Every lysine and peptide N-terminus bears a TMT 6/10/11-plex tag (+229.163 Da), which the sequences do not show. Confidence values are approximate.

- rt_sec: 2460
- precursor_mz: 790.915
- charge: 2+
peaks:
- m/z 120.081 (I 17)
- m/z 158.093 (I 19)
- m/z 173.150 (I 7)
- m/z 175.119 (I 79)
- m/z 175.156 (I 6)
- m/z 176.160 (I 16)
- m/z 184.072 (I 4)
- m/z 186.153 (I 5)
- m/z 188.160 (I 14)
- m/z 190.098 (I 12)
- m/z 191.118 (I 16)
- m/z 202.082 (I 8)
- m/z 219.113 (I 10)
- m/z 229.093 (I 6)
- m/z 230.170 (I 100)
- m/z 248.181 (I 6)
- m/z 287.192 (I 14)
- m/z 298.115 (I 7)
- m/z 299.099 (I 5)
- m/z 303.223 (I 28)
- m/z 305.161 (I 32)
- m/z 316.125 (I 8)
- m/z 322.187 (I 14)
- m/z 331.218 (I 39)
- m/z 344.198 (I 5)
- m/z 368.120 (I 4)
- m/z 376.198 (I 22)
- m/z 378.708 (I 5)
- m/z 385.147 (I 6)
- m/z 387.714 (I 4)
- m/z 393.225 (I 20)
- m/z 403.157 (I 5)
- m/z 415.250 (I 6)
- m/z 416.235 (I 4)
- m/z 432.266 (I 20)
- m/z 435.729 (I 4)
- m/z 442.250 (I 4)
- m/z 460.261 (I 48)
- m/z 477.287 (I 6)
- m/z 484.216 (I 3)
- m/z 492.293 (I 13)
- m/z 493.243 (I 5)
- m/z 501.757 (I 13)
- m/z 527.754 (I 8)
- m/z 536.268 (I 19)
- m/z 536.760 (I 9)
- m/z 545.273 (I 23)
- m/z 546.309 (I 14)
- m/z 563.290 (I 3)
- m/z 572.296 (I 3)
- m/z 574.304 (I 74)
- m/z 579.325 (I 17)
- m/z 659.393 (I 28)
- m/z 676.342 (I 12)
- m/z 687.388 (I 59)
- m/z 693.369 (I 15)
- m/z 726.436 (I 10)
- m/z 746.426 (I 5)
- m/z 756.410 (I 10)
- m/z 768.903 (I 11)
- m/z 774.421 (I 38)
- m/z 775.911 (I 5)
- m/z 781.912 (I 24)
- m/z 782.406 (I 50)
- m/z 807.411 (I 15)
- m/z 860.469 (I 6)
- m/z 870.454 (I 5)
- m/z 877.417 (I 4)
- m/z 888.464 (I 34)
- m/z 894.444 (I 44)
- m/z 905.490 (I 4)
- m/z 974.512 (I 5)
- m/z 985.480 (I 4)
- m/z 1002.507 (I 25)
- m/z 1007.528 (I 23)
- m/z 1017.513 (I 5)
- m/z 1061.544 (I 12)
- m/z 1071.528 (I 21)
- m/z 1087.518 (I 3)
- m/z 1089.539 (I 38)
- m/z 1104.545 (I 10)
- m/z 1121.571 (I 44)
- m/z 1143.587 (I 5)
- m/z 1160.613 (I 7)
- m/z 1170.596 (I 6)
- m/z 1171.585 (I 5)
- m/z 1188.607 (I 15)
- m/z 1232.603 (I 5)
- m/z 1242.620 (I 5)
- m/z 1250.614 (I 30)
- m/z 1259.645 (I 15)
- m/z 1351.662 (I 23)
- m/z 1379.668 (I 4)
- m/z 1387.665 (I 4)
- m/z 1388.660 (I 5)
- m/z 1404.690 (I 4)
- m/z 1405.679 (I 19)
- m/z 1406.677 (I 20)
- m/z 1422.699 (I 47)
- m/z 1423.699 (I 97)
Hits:
1) TENLSNNSVAFR | confident
Modifications: only the fixed ones
Chemical formula: C64[13C]4H110N19[15N]O23
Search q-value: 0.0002
From protein: Vesicle-associated membrane protein 7 (Vamp7, Q7JYX5)
Protein positions: 161-172
Protein's organism: Drosophila melanogaster
Residues the ladder does not order: none
Fragment annotation: 175.12 (y1); 322.19 (y2); 393.23 (y3); 492.29 (y4); 579.33 (y5); 693.37 (y6); 807.41 (y7); 894.44 (y8); 1007.53 (y9); 1121.57 (y10); 1250.61 (y11); 331.22 (b1); 460.26 (b2); 574.30 (b3); 687.39 (b4); 774.42 (b5); 888.46 (b6); 1002.51 (b7); 1089.54 (b8); 1188.61 (b9); 1259.65 (b10); 158.09 (y1-NH3); 305.16 (y2-NH3); 376.20 (y3-NH3); 676.34 (y6-NH3); 877.42 (y8-NH3); 1104.55 (y10-NH3); 1232.60 (y11-H2O); 442.25 (b2-H2O); 756.41 (b5-H2O); 870.45 (b6-H2O); 985.48 (b7-NH3); 1071.53 (b8-H2O); 1170.60 (b9-H2O); 1171.59 (b9-NH3); 1242.62 (b10-NH3); 303.22 (a1); 432.27 (a2); 546.31 (a3); 659.39 (a4); 746.43 (a5); 860.47 (a6); 974.51 (a7); 1061.54 (a8); 1160.61 (a9); 781.91 (precursor-H2O++); 782.41 (precursor-NH3++); 184.07 (int. SN-H2O); 191.12 (int. AF-CO); 202.08 (int. SN); 219.11 (int. AF); 229.09 (int. NN); 298.12 (int. SNN-H2O); 316.13 (int. SNN); 403.16 (int. SNNS); 120.08 (imm. F); 230.17 (intact tag)

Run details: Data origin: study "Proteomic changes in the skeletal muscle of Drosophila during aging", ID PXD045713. Source organism: Drosophila melanogaster. Sample details: run type: fraction series; strain: w1118; material: thorax (skeletal muscle), male; mixed conditions: age 1 week and 8 weeks; fraction: 13. For digestion, trypsin was used. Mass spectrometer: Orbitrap Fusion. Fragmentation method: HCD.